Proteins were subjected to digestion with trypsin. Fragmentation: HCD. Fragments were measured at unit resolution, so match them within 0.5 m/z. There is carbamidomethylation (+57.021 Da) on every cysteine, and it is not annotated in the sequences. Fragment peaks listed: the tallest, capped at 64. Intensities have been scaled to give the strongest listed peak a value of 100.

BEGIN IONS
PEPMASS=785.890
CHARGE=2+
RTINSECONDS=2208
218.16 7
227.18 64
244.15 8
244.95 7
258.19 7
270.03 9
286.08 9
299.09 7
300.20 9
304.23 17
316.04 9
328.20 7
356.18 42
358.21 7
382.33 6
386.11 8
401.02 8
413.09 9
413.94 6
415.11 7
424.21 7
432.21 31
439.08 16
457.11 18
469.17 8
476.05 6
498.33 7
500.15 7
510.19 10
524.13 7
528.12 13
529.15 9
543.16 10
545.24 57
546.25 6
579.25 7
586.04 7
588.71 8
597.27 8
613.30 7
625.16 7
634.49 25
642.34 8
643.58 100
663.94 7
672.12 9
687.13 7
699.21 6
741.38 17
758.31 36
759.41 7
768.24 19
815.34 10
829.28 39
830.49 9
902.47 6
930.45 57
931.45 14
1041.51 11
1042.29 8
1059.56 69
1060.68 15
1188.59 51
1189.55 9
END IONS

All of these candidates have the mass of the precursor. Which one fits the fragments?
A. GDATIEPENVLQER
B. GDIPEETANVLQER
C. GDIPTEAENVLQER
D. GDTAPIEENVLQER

B = GDIPEETANVLQER.

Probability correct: 0.99
Peak annotations:
258.19 a3
286.08 b3
304.23 y2
432.21 y3
528.12 y4-NH3
545.24 y4
546.25 y4 M+1
613.30 a6
643.58 y11(2+)
741.38 y6-NH3
758.31 y6
759.41 y6 M+1
829.28 y7
930.45 y8
931.45 y8 M+1
1041.51 y9-H2O
1059.56 y9
1060.68 y9 M+1
1188.59 y10
1189.55 y10 M+1